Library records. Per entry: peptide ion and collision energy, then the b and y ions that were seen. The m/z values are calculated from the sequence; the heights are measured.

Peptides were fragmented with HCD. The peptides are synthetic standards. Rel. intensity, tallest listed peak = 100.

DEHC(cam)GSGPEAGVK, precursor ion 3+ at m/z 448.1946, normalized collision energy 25
147.113; 10.0 "y1"
245.077; 2.0 "b2"
246.181; 2.0 "y2"
300.098; 2.0 "b5²⁺"
300.671; 100.0 "y6²⁺"
303.203; 13.0 "y3"
329.182; 31.0 "y7²⁺"
343.614; 7.0 "b6²⁺"
372.124; 8.0 "b7²⁺"
372.698; 3.0 "y8²⁺"
374.240; 35.0 "y4"
382.136; 7.0 "b3"
420.651; 4.0 "b8²⁺"
481.224; 1.0 "y10²⁺"
485.172; 4.0 "b9²⁺"
503.282; 35.0 "y5"
520.691; 2.0 "b10²⁺"
542.166; 6.0 "b4"
549.201; 2.0 "b11²⁺"
549.753; 9.0 "y11²⁺"
599.188; 13.0 "b5"
600.335; 67.0 "y6"
614.275; 2.0 "y12²⁺"
657.357; 36.0 "y7"
686.220; 18.0 "b6"
743.241; 40.0 "b7"
744.389; 5.0 "y8"
801.410; 2.0 "y9"
969.337; 2.0 "b9"

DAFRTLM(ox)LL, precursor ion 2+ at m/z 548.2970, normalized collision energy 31
132.102; 17.0 "y1"
187.071; 12.0 "b2"
245.186; 23.0 "y2"
352.690; 10.0 "b6²⁺"
392.221; 4.0 "y3"
426.208; 25.0 "b7²⁺"
490.241; 7.0 "b4"
591.289; 7.0 "b5"
704.373; 37.0 "b6"
762.454; 5.0 "y6"
851.408; 100.0 "b7"
909.523; 12.0 "y7"
964.492; 26.0 "b8"

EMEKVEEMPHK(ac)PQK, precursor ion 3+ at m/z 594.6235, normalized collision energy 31
147.113; 32.0 "y1"
261.090; 18.0 "b2"
275.171; 4.0 "y2"
340.198; 24.0 "y5²⁺"
372.224; 69.0 "y3"
388.724; 100.0 "y6²⁺"
390.133; 4.0 "b3"
454.245; 20.0 "y7²⁺"
518.228; 4.0 "b4"
518.766; 13.0 "y8²⁺"
542.330; 48.0 "y4"
583.287; 31.0 "y9²⁺"
617.296; 18.0 "b5"
620.770; 3.0 "b10²⁺"
632.821; 53.0 "y10²⁺"
679.389; 25.0 "y5"
696.869; 51.0 "y11²⁺"
705.823; 22.0 "b11²⁺"
746.339; 14.0 "b6"
754.350; 4.0 "b12²⁺"
761.390; 38.0 "y12²⁺"
776.441; 95.0 "y6"
818.379; 12.0 "b13²⁺"
826.910; 4.0 "y13²⁺"
875.382; 26.0 "b7"
907.482; 12.0 "y7"
1006.422; 15.0 "b8"
1036.524; 11.0 "y8"
1165.567; 11.0 "y9"
1240.534; 4.0 "b10"
1410.639; 4.0 "b11"

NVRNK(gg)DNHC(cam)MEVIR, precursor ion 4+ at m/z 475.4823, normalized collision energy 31
175.119; 27.0 "y1"
194.139; 3.0 "y3²⁺"
214.119; 4.0 "b2"
288.203; 28.0 "y2"
387.271; 46.0 "y3"
404.196; 8.0 "y6²⁺"
421.217; 3.0 "b6²⁺"
472.726; 20.0 "y7²⁺"
484.263; 4.0 "b4"
516.314; 40.0 "y4"
529.747; 39.0 "y8²⁺"
546.768; 4.0 "b8²⁺"
562.603; 100.0 "y12³⁺"
587.261; 30.0 "y9²⁺"
595.626; 67.0 "y13³⁺"
626.784; 6.0 "b9²⁺"
647.354; 42.0 "y5"
708.330; 5.0 "y10²⁺"
756.825; 11.0 "b11²⁺"
765.351; 5.0 "y11²⁺"
807.385; 38.0 "y6"
841.427; 3.0 "b6"
843.402; 6.0 "y12²⁺"
944.444; 3.0 "y7"

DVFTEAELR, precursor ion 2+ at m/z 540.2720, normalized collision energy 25
175.119; 3.0 "y1"
215.103; 44.0 "b2"
288.203; 8.0 "y2"
359.690; 2.0 "y6²⁺"
362.171; 11.0 "b3"
417.246; 7.0 "y3"
433.224; 41.0 "y7²⁺"
463.219; 6.0 "b4"
488.283; 26.0 "y4"
592.261; 1.0 "b5"
617.325; 49.0 "y5"
718.373; 76.0 "y6"
865.441; 100.0 "y7"

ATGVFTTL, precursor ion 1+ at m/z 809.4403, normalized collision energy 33
233.150; 81.0 "y2"
329.182; 100.0 "b4"
476.250; 66.0 "b5"
481.266; 54.0 "y4"
577.298; 39.0 "b6"
678.346; 31.0 "b7"

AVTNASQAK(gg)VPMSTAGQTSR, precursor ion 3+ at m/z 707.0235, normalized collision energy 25
171.113; 12.0 "b2"
272.160; 4.0 "b3"
457.241; 10.0 "b5"
493.257; 12.0 "b9²⁺"
518.248; 87.0 "y10²⁺"
548.279; 22.0 "y5"
567.782; 8.0 "y11²⁺"
619.316; 13.0 "y6"
672.331; 5.0 "b7"
688.851; 6.0 "y12²⁺"
700.354; 5.0 "b13²⁺"
720.363; 10.0 "y7"
724.370; 8.0 "y13²⁺"
743.368; 9.0 "b8"
807.396; 25.0 "y8"
831.915; 16.0 "y15²⁺"
867.434; 15.0 "y16²⁺"
924.455; 10.0 "y17²⁺"
938.436; 8.0 "y9"
974.979; 17.0 "y18²⁺"
985.506; 12.0 "b9"
1035.489; 100.0 "y10"
1084.575; 28.0 "b10"
1134.557; 7.0 "y11"

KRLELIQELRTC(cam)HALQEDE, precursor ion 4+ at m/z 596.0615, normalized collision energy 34
148.060; 100.0 "y1"
263.087; 41.0 "y2"
264.169; 3.0 "b4²⁺"
285.203; 2.0 "b2"
320.711; 12.0 "b5²⁺"
377.253; 8.0 "b6²⁺"
392.130; 2.0 "y3"
398.287; 1.0 "b3"
441.282; 3.0 "b7²⁺"
505.803; 3.0 "b8²⁺"
514.292; 5.0 "b12³⁺"
520.189; 2.0 "y4"
527.330; 11.0 "b4"
559.979; 69.0 "b13³⁺"
583.658; 68.0 "b14³⁺"
621.352; 23.0 "b15³⁺"
640.414; 20.0 "b5"
664.039; 27.0 "b16³⁺"
686.320; 2.0 "y11²⁺"
690.920; 2.0 "b11²⁺"
707.053; 11.0 "b17³⁺"
745.395; 22.0 "b18³⁺"
750.841; 2.0 "y12²⁺"
753.498; 4.0 "b6"
770.935; 20.0 "b12²⁺"
814.870; 3.0 "y13²⁺"
839.464; 22.0 "b13²⁺"
874.983; 19.0 "b14²⁺"
931.525; 15.0 "b15²⁺"
995.554; 1.0 "b16²⁺"
1010.599; 3.0 "b8"

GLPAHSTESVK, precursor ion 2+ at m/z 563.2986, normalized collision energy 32
147.113; 7.0 "y1"
171.113; 3.0 "b2"
246.181; 1.0 "y2"
268.166; 2.0 "b3"
333.213; 3.0 "y3"
394.201; 25.0 "y7²⁺"
429.719; 8.0 "y8²⁺"
476.262; 1.0 "b5"
478.246; 100.0 "y9²⁺"
534.788; 2.0 "y10²⁺"
563.294; 19.0 "b6"
650.336; 14.0 "y6"
787.394; 15.0 "y7"
858.432; 9.0 "y8"
880.416; 1.0 "b9"
955.484; 18.0 "y9"

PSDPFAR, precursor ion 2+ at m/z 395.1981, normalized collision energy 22
175.119; 3.0 "y1"
185.092; 22.0 "b2"
245.642; 2.0 "y4²⁺"
246.156; 1.0 "y2"
300.119; 34.0 "b3"
303.156; 1.0 "y5²⁺"
393.224; 3.0 "y3"
490.277; 100.0 "y4"
605.304; 47.0 "y5"
615.277; 2.0 "b6"
692.336; 78.0 "y6"

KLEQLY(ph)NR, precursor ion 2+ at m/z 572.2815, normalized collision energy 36
175.119; 25.7 "y1"
242.186; 16.2 "b2"
289.162; 12.2 "y2"
532.192; 44.6 "y3"
612.372; 1.4 "b5"
645.276; 55.4 "y4"
773.334; 13.5 "y5"
902.377; 89.2 "y6"
969.444; 1.4 "b7"
1015.461; 100.0 "y7"